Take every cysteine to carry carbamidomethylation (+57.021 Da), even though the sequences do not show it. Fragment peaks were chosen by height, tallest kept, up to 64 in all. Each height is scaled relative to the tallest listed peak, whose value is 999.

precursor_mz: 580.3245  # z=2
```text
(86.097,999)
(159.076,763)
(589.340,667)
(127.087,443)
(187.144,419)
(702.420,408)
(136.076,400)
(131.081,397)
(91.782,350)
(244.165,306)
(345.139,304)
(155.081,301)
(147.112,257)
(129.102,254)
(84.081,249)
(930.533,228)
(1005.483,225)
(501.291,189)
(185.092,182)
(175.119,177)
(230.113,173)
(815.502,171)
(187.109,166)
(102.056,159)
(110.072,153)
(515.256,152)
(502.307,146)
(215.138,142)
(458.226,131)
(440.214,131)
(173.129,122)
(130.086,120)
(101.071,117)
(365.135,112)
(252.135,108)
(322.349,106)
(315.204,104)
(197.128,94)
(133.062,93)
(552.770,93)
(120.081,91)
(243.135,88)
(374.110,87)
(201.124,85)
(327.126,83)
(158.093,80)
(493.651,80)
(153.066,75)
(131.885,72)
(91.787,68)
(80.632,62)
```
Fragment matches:
147.112: y1
502.307: y4
589.340: y5
702.420: y6
815.502: y7
930.533: y8
501.291: y9++
159.076: b2
230.113: b3
345.139: b4
458.226: b5
129.102: y1-H2O
130.086: y1-NH3
327.126: b4-H2O
440.214: b5-H2O
131.081: a2
173.129: internal-IS-CO
201.124: internal-IS
84.081: K-NH3 immonium
86.097: L/I immonium
101.071: Q immonium
Match: SAADLISQARK
P(correct): 0.99
Other contenders: none found
Mods: none; Calculated monoisotopic mass: 1158.6357 Da; Share of listed intensity explained: 55%; Backbone bonds with an ion: 7 of 10; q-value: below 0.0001; Protein's organism: Mus musculus; Precursor neutral mass: 1158.634 Da

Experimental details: The analysed material came from Mus musculus. Recorded for this sample: material: retina; genotype: wild type; health: healthy; time: postnatal day 38; setting: dark rearing to postnatal day 28, then cyclic light rearing for 9 days; sex: female. Proteolytic enzyme: trypsin. Run on Q Exactive, fragmented with HCD.